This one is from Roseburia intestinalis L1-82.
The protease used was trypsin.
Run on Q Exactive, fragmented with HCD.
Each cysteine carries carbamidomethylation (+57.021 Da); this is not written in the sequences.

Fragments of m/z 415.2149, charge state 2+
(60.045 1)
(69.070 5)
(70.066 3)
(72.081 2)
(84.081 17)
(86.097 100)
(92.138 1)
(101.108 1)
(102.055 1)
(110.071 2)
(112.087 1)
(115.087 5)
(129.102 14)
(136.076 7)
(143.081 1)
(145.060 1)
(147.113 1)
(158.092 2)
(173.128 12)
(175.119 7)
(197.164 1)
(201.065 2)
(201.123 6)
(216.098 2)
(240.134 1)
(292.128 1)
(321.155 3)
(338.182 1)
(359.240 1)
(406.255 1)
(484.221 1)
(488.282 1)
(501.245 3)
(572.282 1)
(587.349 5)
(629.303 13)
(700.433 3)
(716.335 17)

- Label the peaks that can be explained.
  m/z 175.119: y1
m/z 338.182: y2
m/z 501.245: y3
m/z 572.282: y4
m/z 629.303: y5
m/z 716.335: y6
m/z 201.123: b2
m/z 158.092: y1-NH3
m/z 321.155: y2-NH3
m/z 484.221: y3-NH3
m/z 240.134: b3-H2O
m/z 173.128: a2
m/z 145.060: int SG
m/z 216.098: int SGA
m/z 292.128: int GAY
m/z 60.045: imm(S)
m/z 86.097: imm(L/I)
m/z 112.087: imm(R-NH3)
m/z 136.076: imm(Y)

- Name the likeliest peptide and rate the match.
  ISGAYYR [high, 99%]
Another precursor seems to contribute: KLVEIAR (2+), giving y3 359.240, y4 488.282, y5 587.349, y6 700.433